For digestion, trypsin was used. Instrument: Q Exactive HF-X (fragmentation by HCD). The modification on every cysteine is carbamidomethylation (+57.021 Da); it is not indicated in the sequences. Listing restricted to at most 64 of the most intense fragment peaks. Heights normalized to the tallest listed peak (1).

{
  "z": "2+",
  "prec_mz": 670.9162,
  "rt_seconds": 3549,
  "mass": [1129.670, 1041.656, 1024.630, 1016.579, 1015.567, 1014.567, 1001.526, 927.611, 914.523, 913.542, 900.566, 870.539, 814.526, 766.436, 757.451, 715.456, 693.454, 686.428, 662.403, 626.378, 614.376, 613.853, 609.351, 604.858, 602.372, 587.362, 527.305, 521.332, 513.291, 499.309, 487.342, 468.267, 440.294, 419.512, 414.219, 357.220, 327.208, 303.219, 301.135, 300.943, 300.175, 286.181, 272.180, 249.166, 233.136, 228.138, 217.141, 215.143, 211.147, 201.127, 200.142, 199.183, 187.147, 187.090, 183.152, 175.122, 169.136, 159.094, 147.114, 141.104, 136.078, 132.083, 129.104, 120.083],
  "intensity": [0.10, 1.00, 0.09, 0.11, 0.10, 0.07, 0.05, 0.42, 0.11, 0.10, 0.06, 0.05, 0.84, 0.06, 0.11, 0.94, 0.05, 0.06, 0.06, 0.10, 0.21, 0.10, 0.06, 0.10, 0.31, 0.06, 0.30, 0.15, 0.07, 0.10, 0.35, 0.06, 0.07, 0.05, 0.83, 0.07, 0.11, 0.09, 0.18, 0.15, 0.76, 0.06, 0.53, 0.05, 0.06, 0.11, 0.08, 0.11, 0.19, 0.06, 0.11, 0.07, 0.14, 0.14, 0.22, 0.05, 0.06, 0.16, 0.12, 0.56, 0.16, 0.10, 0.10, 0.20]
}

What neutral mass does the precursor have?
M = (m/z − 1.00728) × 2 = 1339.818 Da.

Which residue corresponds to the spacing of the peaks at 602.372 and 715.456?
Gap of 113.084 observed, consistent with residue mass 113.084 for leucine or isoleucine (L/I).

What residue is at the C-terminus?
K (lysine).

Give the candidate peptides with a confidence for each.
{"LWNLVLDALRK": 0.99}

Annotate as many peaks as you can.
1041.656 -> y9+, 715.456 -> y6+, 814.526 -> y7+, 414.219 -> b3+, 300.175 -> b2+, 272.180 -> a2+, 927.611 -> y8+, 487.342 -> y4+, 602.372 -> y5+, 527.305 -> b4+, 614.376 -> y10++, 301.135 -> int(WN), 159.094 -> immonium W, 521.332 -> y9++, 147.114 -> y1+, 200.142 -> int(NL-CO), 228.138 -> int(NL), 327.208 -> int(NLV), 499.309 -> a4+, 626.378 -> b5+, 129.104 -> y1-H2O+, 1024.630 -> y9-NH3+, 303.219 -> y2+, 440.294 -> int(NLVL), 513.291 -> int(WNLV), 662.403 -> precursor-NH3++, 609.351 -> b5-NH3+

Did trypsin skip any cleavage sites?
1, on the C-terminal side of R10.